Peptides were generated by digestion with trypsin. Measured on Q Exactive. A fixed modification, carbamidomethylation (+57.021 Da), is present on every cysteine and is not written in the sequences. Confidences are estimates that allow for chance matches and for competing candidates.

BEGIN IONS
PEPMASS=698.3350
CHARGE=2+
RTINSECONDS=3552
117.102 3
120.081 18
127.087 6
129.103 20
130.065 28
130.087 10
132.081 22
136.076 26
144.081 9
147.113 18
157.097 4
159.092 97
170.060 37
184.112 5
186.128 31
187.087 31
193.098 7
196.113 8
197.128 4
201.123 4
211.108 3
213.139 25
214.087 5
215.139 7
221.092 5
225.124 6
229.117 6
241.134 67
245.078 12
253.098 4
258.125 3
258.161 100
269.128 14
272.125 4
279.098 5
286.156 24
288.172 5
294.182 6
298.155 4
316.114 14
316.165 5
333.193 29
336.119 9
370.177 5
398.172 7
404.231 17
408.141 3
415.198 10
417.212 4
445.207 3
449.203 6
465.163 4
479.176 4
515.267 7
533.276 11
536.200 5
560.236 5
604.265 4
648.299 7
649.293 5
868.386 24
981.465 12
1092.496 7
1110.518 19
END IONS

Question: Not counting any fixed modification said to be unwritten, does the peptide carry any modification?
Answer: None.

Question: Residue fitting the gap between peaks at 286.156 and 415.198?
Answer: The step is 129.042; glutamate (E) has residue mass 129.043 and matches it.

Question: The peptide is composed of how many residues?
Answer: Residue count: 11.

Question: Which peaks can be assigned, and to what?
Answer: y1 147.113; y2 333.193; y3 404.231; y4 533.276; y5 648.299; y7 868.386; y8 981.465; y9 1110.518; b2 286.156; b3 415.198; y1-H2O 129.103; y1-NH3 130.087; y2-NH3 316.165; y4-H2O 515.267; y9-H2O 1092.496; a2 258.161; internal GY-CO 193.098; internal VE-CO 201.123; internal VE-H2O 211.108; internal GY 221.092; internal VE 229.117; internal DE 245.078; internal AW 258.125; internal YD 279.098; internal DEA 316.114; internal GYD 336.119; internal YDE 408.141; internal LGYD 449.203; internal GYDE 465.163; internal YDEA 479.176; immonium Y 136.076; immonium W 159.092

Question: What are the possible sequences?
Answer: {"WVELGYDEAWK": 0.99}